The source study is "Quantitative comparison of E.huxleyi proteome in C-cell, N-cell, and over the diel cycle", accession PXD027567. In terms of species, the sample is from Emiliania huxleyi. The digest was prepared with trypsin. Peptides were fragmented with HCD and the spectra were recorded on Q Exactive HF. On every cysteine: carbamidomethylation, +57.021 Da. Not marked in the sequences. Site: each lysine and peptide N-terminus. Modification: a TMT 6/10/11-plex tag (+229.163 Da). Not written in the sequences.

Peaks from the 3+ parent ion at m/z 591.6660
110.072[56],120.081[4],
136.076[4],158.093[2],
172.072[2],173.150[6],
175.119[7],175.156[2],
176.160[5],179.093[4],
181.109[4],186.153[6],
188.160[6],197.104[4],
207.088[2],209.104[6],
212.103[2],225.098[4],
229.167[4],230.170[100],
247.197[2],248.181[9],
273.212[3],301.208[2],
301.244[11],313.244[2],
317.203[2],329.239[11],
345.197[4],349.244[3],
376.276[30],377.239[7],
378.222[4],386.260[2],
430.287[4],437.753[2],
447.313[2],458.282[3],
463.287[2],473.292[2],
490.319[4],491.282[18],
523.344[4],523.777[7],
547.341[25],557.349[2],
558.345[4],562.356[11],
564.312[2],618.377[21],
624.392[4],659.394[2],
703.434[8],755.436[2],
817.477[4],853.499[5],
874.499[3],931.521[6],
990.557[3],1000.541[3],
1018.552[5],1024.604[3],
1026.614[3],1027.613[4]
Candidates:
1. FNVINGGSHAGNK: 99%
Modifications: only the fixed ones
Molecular formula: C72[13C]8H127N21[15N]2O22
Mass error: +1.5 ppm
Share of listed intensity explained: 70%
Backbone bonds with an ion: 11 of 12
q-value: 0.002
Peaks accounted for: 110.072: imm H, 120.081: imm F, 172.072: internal-NG, 181.109: internal-HA-CO, 197.104: internal-SH-CO, 207.088: internal-SH-H2O, 209.104: internal-HA, 225.098: internal-SH, 230.170: tag ion, 349.244: a1, 376.276: y1, 377.239: b1, 378.222: y5^2+, 463.287: a2, 473.292: y2-NH3, 490.319: y2, 491.282: b2, 547.341: y3, 562.356: a3, 618.377: y4, 703.434: b4, 755.436: y5, 817.477: b5, 874.499: b6, 931.521: b7, 990.557: a8, 1000.541: b8-H2O, 1018.552: b8